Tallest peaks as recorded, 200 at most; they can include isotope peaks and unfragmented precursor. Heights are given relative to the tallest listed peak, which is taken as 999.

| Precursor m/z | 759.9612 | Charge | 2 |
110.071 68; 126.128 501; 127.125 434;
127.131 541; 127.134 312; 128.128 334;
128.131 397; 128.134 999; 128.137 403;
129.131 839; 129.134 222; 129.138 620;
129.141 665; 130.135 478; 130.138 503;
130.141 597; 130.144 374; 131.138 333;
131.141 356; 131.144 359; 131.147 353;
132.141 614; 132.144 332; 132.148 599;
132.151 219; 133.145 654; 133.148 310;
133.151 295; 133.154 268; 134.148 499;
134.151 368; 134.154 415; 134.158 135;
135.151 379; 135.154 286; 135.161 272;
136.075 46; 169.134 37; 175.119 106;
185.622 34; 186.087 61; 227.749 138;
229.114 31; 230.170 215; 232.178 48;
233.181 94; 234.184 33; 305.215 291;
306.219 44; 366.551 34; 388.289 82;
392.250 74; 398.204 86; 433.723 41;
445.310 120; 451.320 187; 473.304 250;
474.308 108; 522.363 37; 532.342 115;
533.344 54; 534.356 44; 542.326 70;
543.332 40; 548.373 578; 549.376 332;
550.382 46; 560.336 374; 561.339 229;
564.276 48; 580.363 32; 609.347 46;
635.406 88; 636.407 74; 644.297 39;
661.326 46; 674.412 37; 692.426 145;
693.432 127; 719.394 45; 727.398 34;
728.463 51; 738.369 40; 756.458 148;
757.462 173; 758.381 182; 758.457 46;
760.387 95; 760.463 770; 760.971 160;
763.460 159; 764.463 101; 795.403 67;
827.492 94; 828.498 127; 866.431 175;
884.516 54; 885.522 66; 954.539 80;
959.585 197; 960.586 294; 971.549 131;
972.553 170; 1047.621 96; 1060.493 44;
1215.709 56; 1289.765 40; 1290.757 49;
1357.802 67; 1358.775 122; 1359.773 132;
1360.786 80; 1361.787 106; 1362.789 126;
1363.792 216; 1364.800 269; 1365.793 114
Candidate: (tmtpro)-PASPVAGSPK(tmtpro)
Posterior probability: 99%
Mods: a TMTpro tag on the N-terminus and a TMTpro tag on K10; Chemical formula: C56[13C]14H117N13[15N]4O19; Calculated mass: 1517.9063 Da; Mass error: +1.0 ppm; Organism: Homo sapiens; Order not shown by the fragments: P1-A2, P4-V5
Explained peaks: 128.134 -> reporter | 129.131 -> reporter | 129.141 -> reporter | 133.145 -> reporter | 129.138 -> reporter | 132.141 -> reporter | 132.148 -> reporter | 130.141 -> reporter | 548.373 -> y2 | 127.131 -> reporter | 130.138 -> reporter | 126.128 -> reporter | 134.148 -> reporter | 130.135 -> reporter | 127.125 -> reporter | 134.154 -> reporter | 128.137 -> reporter | 128.131 -> reporter | 135.151 -> reporter | 130.144 -> reporter | 560.336 -> b3 | 134.151 -> reporter | 131.144 -> reporter | 131.141 -> reporter | 131.147 -> reporter | 128.128 -> reporter | 131.138 -> reporter | 132.144 -> reporter | 549.376 -> y2 M+1 | 127.134 -> reporter | 133.148 -> reporter | 133.151 -> reporter | 305.215 -> tag ion | 135.154 -> reporter | 135.161 -> reporter | 133.154 -> reporter | 473.304 -> b2 | 561.339 -> b3 M+1 | 129.134 -> reporter | 132.151 -> reporter | 959.585 -> y7 | 451.320 -> y1 | 763.460 -> y5 | 756.458 -> b5 | 692.426 -> y4 | 134.158 -> reporter | 971.549 -> b8 | 693.432 -> y4 M+1 | 445.310 -> a2 | 532.342 -> a3 | 474.308 -> b2 M+1 | 764.463 -> y5 M+1 | 827.492 -> b6 | 635.406 -> y3 | 636.407 -> y3 M+1 | 542.326 -> b3-H2O | 884.516 -> b7 | 533.344 -> a3 M+1 | 728.463 -> a5 | 550.382 -> y2 M+2 | 306.219 -> tag ion M+1 | 543.332 -> b3-H2O M+1 | 674.412 -> y4-H2O

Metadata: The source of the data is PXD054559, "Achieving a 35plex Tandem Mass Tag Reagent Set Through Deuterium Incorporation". Material from Homo sapiens was analysed. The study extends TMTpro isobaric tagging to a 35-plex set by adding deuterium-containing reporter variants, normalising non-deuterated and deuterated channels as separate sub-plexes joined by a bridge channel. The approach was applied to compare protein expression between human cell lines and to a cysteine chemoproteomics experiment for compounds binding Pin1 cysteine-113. Experimental condition: material: cells. Digestion protease: trypsin. Peptide fragmentation: HCD.